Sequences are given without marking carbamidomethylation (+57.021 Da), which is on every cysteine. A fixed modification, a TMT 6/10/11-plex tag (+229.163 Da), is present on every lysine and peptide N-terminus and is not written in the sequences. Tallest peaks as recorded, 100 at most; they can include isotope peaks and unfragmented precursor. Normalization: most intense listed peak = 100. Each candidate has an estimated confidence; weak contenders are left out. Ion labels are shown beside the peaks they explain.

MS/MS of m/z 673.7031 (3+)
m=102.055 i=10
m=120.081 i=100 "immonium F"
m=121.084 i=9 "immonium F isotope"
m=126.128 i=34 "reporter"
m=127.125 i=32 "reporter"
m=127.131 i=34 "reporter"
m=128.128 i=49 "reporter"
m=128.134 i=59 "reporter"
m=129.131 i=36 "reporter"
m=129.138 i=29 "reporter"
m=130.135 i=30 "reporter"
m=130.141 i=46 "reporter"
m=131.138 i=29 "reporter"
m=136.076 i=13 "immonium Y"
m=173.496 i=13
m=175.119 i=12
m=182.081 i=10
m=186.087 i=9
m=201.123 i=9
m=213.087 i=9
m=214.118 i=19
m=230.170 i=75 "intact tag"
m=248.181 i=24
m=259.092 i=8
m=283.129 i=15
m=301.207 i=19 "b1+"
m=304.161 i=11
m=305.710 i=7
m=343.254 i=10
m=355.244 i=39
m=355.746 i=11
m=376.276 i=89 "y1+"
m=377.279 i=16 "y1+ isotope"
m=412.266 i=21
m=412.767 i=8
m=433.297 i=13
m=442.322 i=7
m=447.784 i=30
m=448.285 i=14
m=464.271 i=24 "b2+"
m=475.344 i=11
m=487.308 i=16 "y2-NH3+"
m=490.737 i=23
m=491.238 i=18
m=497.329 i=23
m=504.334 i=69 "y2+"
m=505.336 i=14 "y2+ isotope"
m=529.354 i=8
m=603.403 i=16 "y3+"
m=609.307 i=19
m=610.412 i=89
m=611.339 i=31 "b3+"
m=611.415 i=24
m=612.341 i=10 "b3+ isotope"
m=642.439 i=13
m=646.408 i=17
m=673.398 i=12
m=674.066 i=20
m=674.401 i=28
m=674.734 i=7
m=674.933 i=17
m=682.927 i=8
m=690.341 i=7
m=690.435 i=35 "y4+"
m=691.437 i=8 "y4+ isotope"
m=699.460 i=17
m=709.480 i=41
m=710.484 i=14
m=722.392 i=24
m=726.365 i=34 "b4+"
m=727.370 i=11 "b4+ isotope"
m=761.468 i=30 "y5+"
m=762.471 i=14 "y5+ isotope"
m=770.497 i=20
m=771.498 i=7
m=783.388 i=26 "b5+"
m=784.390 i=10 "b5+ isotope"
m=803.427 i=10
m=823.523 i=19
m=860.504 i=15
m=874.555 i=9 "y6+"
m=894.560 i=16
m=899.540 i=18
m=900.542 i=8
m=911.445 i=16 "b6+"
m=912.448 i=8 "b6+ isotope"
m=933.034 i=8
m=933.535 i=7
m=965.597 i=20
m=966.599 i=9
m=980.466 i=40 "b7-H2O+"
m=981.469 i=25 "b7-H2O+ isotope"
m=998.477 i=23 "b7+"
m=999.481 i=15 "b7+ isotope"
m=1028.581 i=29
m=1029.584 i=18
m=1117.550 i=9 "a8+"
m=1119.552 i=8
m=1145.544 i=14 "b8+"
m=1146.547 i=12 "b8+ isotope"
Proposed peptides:
1) AYFN(deam)GQSFIASVQK	99%
Modified residues: deamidation on N4
Elemental formula: C88[13C]8H145N19[15N]2O26
Monoisotopic mass: 2018.0879 Da
Precursor error: -0.2 ppm
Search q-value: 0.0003
Measured neutral mass: 2018.087 Da

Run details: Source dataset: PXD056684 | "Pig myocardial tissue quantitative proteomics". The sample originates from Sus scrofa domesticus. Experimental condition: strain: Large White; material: myocardial tissue. The peptides come from proteins digested with trypsin. The mass spectrometer used was Orbitrap Fusion, with HCD as the fragmentation method.